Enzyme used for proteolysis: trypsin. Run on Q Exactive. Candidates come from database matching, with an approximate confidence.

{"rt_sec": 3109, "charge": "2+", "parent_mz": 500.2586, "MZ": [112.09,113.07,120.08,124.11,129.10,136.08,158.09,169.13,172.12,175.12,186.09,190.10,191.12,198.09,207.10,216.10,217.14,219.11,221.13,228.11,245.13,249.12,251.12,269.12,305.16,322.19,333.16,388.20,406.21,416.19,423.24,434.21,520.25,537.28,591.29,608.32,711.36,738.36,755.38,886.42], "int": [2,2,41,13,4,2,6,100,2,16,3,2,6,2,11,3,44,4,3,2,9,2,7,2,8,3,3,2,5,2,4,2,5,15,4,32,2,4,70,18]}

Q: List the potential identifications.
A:
1. LMFANTFR	near certain, 99%

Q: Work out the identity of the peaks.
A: 112.09 imm. R-NH3, 120.08 imm. F, 158.09 y1-NH3+, 175.12 y1+, 186.09 int. AN, 191.12 int. FA-CO, 198.09 int. NT-H2O, 216.10 int. NT, 217.14 a2+, 219.11 int. FA, 221.13 int. TF-CO, 245.13 b2+, 249.12 int. TF, 305.16 y2-NH3+, 322.19 y2+, 333.16 int. FAN, 406.21 y3-NH3+, 423.24 y3+, 434.21 int. FANT, 520.25 y4-NH3+, 537.28 y4+, 591.29 y5-NH3+, 608.32 y5+, 738.36 y6-NH3+, 755.38 y6+, 886.42 y7+

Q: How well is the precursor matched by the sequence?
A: Calc. m/z 500.2577, error +1.9 ppm.

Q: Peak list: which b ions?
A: b2.

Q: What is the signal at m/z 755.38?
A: At m/z 755.38: y6+, corresponding to the last 6 residues (FANTFR), charge 1+.